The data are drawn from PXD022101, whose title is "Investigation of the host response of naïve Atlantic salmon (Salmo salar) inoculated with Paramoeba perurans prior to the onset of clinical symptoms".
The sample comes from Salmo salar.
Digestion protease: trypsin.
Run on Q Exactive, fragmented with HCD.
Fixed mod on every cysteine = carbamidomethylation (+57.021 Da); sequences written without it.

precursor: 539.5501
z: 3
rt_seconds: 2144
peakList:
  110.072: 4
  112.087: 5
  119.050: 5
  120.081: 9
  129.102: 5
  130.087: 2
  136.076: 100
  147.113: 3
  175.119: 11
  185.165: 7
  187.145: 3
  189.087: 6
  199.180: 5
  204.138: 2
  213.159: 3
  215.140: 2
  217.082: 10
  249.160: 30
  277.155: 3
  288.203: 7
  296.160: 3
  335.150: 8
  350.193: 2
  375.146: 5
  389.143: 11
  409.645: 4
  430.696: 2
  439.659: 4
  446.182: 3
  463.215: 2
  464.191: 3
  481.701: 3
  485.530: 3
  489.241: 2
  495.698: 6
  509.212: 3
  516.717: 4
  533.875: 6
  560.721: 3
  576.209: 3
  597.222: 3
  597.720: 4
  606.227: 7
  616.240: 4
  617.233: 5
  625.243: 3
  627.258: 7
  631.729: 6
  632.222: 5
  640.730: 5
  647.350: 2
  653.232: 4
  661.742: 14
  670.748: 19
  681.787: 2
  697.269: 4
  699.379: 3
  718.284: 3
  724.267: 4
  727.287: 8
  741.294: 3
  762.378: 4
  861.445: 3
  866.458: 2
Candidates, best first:
* YIEGFEVNYECR plus a calcium ion in place of two protons (+37.947 Da), site not determined (90%)
Peak identities:
mz,ion
112.09,immonium R-NH3
120.08,immonium F
136.08,immonium Y
175.12,y1
249.16,a2
277.16,b2
335.15,y2
446.18,y3-H2O
463.22,b4
464.19,y3
533.88,prec-NH3 3+
597.22,y9-H2O 2+
597.72,y9-NH3 2+
606.23,y9 2+
627.26,y4
661.74,y10-H2O 2+
670.75,y10 2+
718.28,y11-H2O 2+
724.27,y5-NH3
727.29,y11 2+
741.29,y5